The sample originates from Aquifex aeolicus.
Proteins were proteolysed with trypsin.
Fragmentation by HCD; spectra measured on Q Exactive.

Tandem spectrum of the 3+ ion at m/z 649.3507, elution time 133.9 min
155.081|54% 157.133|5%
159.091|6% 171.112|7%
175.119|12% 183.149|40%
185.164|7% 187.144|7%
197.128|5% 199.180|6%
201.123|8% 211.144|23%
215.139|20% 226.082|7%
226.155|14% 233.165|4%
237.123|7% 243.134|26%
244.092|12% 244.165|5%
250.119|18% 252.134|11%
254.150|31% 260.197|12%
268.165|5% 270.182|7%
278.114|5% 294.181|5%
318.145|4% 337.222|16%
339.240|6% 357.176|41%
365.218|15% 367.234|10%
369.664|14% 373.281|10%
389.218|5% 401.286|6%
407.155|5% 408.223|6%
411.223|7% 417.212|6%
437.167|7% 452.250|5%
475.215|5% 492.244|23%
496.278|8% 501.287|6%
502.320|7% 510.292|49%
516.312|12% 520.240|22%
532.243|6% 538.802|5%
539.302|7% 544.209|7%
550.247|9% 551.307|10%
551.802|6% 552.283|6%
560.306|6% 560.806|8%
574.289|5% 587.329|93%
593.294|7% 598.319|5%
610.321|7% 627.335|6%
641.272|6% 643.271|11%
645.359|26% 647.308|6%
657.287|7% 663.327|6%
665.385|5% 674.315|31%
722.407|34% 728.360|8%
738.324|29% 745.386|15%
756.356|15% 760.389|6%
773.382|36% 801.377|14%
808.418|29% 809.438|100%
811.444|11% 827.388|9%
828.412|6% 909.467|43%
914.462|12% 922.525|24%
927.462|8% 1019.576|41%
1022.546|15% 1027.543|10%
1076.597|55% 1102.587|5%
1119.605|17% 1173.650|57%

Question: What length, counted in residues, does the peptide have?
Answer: It contains 18 residues.

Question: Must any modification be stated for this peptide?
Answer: No, there is none to report.

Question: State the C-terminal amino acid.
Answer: Lysine, i.e. K.

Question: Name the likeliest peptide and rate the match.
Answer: IENYPGVPGPLSGYELLK [good]

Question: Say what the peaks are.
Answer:
- 155.081: int PG
- 183.149: int PL-CO
- 187.144: y3(2+)
- 197.128: int VP
- 201.123: int LS
- 211.144: int PL
- 215.139: a2
- 226.082: int EN-H2O
- 243.134: b2
- 244.092: int EN
- 250.119: int NY-CO
- 252.134: int PGP
- 254.150: int PGV
- 260.197: y2
- 268.165: int GPL
- 278.114: int NY
- 318.145: int YPG
- 357.176: b3
- 365.218: int PGPL
- 373.281: y3
- 407.155: int ENY
- 408.223: int PGVPG
- 417.212: int YPGV
- 437.167: int SGYE
- 452.250: int PGPLS
- 492.244: a4
- 501.287: y9-H2O(2+)
- 502.320: y4
- 510.292: y9(2+)
- 520.240: b4
- 538.802: y10(2+)
- 539.302: y10(2+)+i
- 587.329: y11(2+)
- 647.308: int PLSGYE
- 657.287: b6-NH3
- 665.385: y5
- 674.315: b6
- 722.407: y6
- 745.386: a7
- 756.356: b7-NH3
- 773.382: b7
- 809.438: y7
- 922.525: y8
- 927.462: b9
- 1019.576: y9
- 1076.597: y10
- 1173.650: y11